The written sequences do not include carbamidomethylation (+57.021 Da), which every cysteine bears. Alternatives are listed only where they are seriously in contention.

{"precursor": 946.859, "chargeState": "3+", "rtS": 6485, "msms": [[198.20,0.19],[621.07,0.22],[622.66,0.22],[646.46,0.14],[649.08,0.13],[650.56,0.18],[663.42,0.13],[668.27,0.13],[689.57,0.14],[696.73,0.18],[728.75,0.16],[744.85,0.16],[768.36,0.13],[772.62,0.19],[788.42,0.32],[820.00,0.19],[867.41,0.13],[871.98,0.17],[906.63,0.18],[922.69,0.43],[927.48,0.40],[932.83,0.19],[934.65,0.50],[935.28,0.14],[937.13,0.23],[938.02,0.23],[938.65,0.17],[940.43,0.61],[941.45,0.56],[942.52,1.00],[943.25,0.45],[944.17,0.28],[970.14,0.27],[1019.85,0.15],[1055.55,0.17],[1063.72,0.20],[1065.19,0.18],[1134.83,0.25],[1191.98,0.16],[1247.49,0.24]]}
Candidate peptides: unknown
Neutral mass: 2837.555 Da

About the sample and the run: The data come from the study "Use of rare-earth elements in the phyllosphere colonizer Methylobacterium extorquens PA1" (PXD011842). The sample was taken from Methylorubrum extorquens PA1. Experimental condition: strain: PA1; material: bacterial cells; setting: in planta (Arabidopsis thaliana phyllosphere). The peptides result from digestion with trypsin. Tandem mass spectra were obtained on Orbitrap Fusion by means of HCD fragmentation. Fragment masses are of low resolution, good to about 0.5 m/z.